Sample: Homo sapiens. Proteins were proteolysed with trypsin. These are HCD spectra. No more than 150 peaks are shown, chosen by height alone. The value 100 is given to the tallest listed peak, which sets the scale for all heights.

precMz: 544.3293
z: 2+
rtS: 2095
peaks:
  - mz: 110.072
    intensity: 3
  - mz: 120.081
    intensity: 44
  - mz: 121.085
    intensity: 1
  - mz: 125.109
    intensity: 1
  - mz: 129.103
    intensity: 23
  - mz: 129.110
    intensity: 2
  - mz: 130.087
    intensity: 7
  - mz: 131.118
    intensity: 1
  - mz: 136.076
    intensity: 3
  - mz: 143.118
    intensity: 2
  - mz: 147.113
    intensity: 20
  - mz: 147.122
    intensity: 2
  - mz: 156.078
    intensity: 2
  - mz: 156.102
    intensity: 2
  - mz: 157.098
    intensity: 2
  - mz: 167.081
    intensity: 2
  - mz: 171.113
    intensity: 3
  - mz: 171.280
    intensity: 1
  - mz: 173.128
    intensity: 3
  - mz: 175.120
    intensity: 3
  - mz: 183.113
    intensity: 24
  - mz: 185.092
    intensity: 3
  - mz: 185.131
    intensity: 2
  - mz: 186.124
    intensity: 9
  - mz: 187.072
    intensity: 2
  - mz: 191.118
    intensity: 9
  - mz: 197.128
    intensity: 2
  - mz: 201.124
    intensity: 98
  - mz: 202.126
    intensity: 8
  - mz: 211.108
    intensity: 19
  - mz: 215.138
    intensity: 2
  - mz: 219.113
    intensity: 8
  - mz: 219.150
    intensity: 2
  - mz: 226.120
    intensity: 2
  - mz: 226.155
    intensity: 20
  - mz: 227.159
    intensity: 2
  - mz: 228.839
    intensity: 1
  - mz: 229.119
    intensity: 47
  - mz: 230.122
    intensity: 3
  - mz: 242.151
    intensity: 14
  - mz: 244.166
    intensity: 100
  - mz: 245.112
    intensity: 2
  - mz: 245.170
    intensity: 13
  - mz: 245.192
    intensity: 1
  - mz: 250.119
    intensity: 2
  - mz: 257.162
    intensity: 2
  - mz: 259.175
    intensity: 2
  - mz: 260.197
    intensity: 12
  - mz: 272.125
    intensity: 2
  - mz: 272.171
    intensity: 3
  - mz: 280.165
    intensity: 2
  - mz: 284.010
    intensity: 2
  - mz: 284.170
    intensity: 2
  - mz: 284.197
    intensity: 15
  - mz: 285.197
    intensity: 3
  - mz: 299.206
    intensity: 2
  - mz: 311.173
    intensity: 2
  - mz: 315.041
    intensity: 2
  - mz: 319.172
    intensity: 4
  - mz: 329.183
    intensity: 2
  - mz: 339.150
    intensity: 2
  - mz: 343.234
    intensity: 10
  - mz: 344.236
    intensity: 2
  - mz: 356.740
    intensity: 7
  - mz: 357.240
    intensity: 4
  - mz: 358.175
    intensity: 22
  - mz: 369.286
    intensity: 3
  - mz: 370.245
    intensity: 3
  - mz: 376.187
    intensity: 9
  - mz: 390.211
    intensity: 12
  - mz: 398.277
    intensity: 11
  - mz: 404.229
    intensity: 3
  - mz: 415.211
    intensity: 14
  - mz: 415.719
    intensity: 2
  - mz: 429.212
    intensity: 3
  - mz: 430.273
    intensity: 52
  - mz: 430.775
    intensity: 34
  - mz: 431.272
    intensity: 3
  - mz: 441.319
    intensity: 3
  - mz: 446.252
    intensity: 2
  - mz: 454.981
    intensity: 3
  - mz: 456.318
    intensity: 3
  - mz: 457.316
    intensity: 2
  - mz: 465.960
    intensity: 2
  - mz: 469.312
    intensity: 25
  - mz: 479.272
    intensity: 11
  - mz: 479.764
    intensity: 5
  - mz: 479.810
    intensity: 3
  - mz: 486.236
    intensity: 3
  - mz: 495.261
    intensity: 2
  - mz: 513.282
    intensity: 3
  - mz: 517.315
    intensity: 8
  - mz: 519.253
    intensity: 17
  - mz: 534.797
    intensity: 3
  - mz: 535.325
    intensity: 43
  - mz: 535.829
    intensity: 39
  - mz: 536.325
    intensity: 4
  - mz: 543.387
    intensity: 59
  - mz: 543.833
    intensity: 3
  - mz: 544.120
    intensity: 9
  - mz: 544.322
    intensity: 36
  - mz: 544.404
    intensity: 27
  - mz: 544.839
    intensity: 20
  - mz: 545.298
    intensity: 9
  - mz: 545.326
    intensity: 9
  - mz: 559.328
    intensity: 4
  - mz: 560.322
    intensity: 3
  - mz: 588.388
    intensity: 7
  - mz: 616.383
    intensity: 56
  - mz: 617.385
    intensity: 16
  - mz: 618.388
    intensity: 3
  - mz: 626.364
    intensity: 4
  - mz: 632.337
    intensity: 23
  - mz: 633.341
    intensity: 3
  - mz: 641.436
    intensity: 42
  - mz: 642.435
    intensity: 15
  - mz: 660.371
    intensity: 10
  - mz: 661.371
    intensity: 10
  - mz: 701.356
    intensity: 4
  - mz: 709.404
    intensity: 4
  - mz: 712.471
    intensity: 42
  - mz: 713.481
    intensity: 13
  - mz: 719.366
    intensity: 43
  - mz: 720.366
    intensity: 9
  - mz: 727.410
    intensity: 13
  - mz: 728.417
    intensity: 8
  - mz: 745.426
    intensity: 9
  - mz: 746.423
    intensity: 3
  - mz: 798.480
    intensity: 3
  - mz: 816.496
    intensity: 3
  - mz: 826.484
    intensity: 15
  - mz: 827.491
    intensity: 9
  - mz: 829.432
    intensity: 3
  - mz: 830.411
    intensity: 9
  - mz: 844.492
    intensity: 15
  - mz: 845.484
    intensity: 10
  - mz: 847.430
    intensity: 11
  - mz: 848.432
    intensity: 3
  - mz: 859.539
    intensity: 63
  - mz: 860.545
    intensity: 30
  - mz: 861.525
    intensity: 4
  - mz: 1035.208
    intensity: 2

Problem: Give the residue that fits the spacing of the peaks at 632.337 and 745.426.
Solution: Gap 113.089: leucine or isoleucine (L/I), residue mass 113.084.

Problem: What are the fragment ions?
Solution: F immonium = 120.081; F immonium iso1 = 121.085; y(1)-H2O = 129.103; y(1)-NH3 = 130.087; y(1) = 147.113; int(GK) = 186.124; int(FA-CO) = 191.118; int(VP) = 197.128; a(2) = 201.124; a(2) iso1 = 202.126; b(2)-H2O = 211.108; int(FA) = 219.113; y(2)-H2O = 226.155; y(2)-H2O iso1 = 227.159; b(2) = 229.119; b(2) iso1 = 230.122; y(2) = 244.166; y(2) iso1 = 245.170; int(AGK) = 257.162; y(5)-NH3++ = 284.197; int(GKI) = 299.206; y(3) = 343.234; y(3) iso1 = 344.236; y(7)++ = 356.740; y(7)++ iso1 = 357.240; b(3)-H2O = 358.175; int(AGKI) = 370.245; b(3) = 376.187; int(GKIV) = 398.277; int(FAGK) = 404.229; b(4)-H2O = 429.212; y(8)++ = 430.273; y(8)++ iso1 = 430.775; y(8)++ iso2 = 431.272; y(4) = 456.318; y(9)++ = 479.810; b(5)-H2O = 486.236; prec-H2O++ = 535.325; prec-H2O++ iso1 = 535.829; b(6) = 632.337; b(6) iso1 = 633.341; y(6) = 641.436; y(6) iso1 = 642.435; y(7) = 712.471; b(7)-H2O = 727.410; b(7)-H2O iso1 = 728.417; b(7) = 745.426; b(7) iso1 = 746.423; a(8) = 816.496; b(8)-H2O = 826.484; b(8)-H2O iso1 = 827.491; b(8) = 844.492; y(8) = 859.539; y(8) iso1 = 860.545

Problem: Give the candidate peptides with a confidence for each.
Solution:
* EVFAGKIVPK [confident, 99%]

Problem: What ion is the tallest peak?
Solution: m/z 244.166 corresponds to y(2), i.e. the last 2 residues (PK), charge 1+.

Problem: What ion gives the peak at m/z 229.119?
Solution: The annotation at m/z 229.119 is b(2), which stands for the first 2 residues (EV), charge 1+.

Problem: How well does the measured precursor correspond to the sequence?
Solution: theoretical_mz=544.3291; error=+0.3 ppm.